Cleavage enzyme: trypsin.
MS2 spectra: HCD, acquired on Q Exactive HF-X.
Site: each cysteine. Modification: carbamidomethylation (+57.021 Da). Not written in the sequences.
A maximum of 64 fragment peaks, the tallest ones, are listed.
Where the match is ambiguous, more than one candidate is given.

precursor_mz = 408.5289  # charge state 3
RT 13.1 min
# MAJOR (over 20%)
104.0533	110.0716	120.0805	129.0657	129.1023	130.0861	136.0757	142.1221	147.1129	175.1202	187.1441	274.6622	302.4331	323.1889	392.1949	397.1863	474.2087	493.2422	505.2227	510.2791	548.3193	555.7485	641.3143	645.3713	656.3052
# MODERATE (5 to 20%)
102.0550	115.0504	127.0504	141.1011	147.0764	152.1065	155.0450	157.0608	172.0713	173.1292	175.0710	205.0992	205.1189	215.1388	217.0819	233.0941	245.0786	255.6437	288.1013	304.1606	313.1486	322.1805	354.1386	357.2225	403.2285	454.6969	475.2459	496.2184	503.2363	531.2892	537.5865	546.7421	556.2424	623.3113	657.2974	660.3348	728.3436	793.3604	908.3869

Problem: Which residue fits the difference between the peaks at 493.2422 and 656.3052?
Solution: Subtraction gives 163.0630, which matches the residue mass of tyrosine (Y) (163.0633).

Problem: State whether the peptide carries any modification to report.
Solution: The answer is no.

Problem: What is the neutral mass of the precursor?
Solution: 1222.565 Da, found by subtracting 1.00728 from the m/z and multiplying the difference by 3.

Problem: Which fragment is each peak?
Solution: 147.11: y1, 392.19: y4, 493.24: y5, 656.31: y6, 793.36: y7, 397.19: y7^2+, 908.39: y8, 454.70: y8^2+, 505.22: y9^2+, 555.75: y10^2+, 215.14: b2, 129.10: y1-18, 130.09: y1-17, 496.22: y9-18^2+, 546.74: y10-18^2+, 187.14: a2, 354.14: internal TDH, 104.05: imm. M, 110.07: imm. H, 136.08: imm. Y

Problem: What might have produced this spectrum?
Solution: LTTDHYTGGMK, probability 99%

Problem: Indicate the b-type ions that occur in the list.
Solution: b2.